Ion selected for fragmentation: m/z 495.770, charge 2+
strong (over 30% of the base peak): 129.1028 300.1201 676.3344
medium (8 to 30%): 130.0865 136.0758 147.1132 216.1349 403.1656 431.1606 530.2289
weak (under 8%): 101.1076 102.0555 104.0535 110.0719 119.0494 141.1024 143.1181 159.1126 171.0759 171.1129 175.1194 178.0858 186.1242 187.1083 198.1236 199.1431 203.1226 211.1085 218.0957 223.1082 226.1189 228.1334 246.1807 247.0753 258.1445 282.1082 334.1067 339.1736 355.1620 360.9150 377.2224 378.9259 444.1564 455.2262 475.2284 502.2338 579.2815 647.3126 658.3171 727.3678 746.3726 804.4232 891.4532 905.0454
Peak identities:
m/z 147.11: y1
m/z 246.18: y2
m/z 377.22: y3
m/z 579.28: y5
m/z 676.33: y6
m/z 804.42: y7
m/z 891.45: y8
m/z 187.11: b2
m/z 129.10: y1-18
m/z 130.09: y1-17
m/z 475.23: y4-17
m/z 658.32: y6-18
m/z 159.11: a2
m/z 282.11: internal-PSD-18
m/z 300.12: internal-PSD
m/z 334.11: internal-SDM
m/z 431.16: internal-PSDM
m/z 530.23: internal-PSDMV
m/z 101.11: imm. K
m/z 104.05: imm. M
Best hit: VSKPSDMVK (confidence 99%)
Modified residues: none; Formula: C42H75N11O14S; Calculated monoisotopic mass: 989.5216 Da; Bonds covered: 7 of 8; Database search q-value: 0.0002; Precursor neutral mass: 989.525 Da; Order taken from the database: S5-D6

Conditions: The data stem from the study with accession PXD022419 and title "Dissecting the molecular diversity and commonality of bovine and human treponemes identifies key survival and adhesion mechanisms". Sample details: material: cell pellet. Proteins were subjected to digestion with trypsin. MS instrument: Q Exactive.